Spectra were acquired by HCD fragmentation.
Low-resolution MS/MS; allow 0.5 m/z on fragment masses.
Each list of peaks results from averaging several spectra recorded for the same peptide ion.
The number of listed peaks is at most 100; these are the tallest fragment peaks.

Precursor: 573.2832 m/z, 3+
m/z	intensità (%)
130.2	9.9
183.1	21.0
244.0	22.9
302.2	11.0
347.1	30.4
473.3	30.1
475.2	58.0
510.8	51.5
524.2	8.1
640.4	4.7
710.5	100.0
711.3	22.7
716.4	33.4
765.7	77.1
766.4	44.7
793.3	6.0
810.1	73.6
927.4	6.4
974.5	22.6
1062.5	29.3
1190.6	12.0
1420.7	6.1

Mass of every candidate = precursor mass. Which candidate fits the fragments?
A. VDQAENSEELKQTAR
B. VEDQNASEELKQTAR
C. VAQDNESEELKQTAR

VAQDNESEELKQTAR, option C.

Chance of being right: 0.99
Annotation: 302.2 y5(2+), 347.1 y3, 475.2 y4, 640.4 b6-NH3, 710.5 y12(2+), 716.4 y6, 810.1 y14(2+), 974.5 y8, 1190.6 y10